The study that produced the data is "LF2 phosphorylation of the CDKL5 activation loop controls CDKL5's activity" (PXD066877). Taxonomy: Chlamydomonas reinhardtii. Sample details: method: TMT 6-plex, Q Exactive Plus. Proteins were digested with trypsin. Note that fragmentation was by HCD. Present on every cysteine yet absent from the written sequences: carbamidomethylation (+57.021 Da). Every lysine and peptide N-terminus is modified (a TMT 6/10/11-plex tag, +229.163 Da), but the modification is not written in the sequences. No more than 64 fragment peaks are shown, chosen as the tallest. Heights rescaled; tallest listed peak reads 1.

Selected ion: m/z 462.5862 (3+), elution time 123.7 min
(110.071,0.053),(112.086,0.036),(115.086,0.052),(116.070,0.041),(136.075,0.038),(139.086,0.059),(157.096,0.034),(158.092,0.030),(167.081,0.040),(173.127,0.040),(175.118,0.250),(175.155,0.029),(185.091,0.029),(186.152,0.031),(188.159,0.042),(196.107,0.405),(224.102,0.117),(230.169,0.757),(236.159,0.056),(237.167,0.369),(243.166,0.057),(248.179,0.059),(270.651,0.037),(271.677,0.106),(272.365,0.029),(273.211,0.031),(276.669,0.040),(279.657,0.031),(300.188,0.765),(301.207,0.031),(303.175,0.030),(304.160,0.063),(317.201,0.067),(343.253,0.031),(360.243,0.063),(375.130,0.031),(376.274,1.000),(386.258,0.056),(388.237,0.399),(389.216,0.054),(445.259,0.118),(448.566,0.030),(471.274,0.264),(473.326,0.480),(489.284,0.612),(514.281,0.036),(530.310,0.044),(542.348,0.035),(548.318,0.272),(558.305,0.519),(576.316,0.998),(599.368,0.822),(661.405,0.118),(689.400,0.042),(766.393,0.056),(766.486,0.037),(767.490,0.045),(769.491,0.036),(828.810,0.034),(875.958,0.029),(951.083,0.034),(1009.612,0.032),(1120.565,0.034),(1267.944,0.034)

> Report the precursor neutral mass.
1384.737 Da [(m/z − 1.00728) × 3].

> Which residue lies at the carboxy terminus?
That is lysine (K).

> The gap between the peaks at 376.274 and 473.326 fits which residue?
Gap of 97.052 observed, consistent with residue mass 97.053 for proline (P).

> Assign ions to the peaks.
376.274 (y1) | 473.326 (y2) | 237.167 (y2++) | 317.201 (b1) | 388.237 (b2) | 489.284 (b3) | 576.316 (b4) | 689.400 (b5) | 542.348 (y3-H3PO4) | 271.677 (y3-H3PO4++) | 599.368 (y4-H3PO4) | 300.188 (y4-H3PO4++) | 471.274 (b3-H2O) | 558.305 (b4-H2O) | 360.243 (a2) | 548.318 (a4) | 661.405 (a5) | 230.169 (whole tag)

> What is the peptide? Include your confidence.
SATSLGS[Phospho]PK
Probability: 0.99

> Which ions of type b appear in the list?
b1, b2, b3, b4 and b5.

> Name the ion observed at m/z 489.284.
The ion b3 accounts for m/z 489.284: the first 3 residues (SAT), charge 1+.